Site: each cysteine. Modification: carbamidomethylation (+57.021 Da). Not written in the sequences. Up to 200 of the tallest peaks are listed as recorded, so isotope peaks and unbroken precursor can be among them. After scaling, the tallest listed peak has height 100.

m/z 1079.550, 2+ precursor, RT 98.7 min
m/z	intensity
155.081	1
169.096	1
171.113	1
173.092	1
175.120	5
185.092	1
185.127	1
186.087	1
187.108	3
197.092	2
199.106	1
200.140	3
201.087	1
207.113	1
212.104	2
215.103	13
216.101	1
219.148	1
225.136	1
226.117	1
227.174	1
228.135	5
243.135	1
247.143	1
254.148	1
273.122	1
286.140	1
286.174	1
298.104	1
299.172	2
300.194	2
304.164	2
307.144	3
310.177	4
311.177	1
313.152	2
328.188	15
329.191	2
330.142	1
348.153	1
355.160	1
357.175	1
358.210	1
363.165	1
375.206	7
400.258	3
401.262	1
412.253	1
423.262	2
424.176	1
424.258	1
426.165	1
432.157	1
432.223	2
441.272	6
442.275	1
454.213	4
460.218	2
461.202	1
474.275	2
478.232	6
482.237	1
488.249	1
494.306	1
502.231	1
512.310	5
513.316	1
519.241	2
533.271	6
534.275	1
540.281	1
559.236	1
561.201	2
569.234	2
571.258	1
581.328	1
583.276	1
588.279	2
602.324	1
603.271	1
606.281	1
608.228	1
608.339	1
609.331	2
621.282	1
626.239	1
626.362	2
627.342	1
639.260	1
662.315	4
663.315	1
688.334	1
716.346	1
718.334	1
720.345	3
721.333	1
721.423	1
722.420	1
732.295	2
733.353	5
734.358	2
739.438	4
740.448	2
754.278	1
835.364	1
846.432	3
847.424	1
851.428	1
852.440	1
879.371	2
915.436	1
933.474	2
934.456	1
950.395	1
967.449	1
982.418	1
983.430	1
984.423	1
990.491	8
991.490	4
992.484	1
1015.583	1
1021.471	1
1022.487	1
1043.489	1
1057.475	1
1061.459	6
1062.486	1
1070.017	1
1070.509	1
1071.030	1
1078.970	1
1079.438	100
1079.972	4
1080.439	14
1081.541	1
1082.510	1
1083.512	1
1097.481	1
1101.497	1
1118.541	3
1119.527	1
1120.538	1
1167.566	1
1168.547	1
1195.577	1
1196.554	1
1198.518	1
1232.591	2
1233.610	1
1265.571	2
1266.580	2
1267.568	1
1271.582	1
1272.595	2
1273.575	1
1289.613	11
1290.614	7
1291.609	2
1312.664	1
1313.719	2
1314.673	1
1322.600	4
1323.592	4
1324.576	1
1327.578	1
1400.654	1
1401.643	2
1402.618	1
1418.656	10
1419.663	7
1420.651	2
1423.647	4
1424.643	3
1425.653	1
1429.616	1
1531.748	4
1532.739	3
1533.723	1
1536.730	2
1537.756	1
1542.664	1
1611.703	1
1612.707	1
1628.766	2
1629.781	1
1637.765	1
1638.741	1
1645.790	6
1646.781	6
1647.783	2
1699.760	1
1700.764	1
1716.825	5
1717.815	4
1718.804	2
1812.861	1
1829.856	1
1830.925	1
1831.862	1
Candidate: (carb)-TALLANLEGNQGSLAETQER
Probability correct: 0.80
Measured neutral mass: 2157.085 Da
Fragment matches:
  175.12 y_1
  216.10 b_2
  273.12 QGS internal
  299.17 LAN internal
  304.16 y_2
  424.26 b_4-H2O
  432.22 y_3
  533.27 y_4
  534.28 y_4 isotope
  609.33 b_6-H2O
  627.34 b_6
  662.32 y_5
  663.32 y_5 isotope
  733.35 y_6
  734.36 y_6 isotope
  846.43 y_7
  933.47 y_8
  990.49 y_9
  991.49 y_9 isotope
  1071.03 parent-NH3++
  1118.54 y_10
  1232.59 y_11
  1272.60 y_12-NH3
  1289.61 y_12
  1290.61 y_12 isotope
  1291.61 y_12 2nd isotope
  1312.66 b_13
  1400.65 y_13-H2O
  1401.64 y_13-NH3
  1418.66 y_13
  1419.66 y_13 isotope
  1531.75 y_14
  1532.74 y_14 isotope
  1628.77 y_15-NH3
  1629.78 y_15-NH3 isotope
  1645.79 y_15
  1646.78 y_15 isotope
  1647.78 y_15 2nd isotope
  1716.83 y_16
  1717.82 y_16 isotope
  1718.80 y_16 2nd isotope
  1812.86 y_17-NH3

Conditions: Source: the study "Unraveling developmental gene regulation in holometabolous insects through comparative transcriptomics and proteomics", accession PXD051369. Origin (species): Bombyx mori. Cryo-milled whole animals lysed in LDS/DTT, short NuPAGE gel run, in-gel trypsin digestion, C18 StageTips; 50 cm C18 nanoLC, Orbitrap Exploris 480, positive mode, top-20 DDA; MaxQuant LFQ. The sample: material: whole animal; time: pupa, day 3 post-pupation; stage: pupa. Digestion protease: trypsin. Fragmentation was carried out by HCD, with Orbitrap Exploris 480 as the instrument.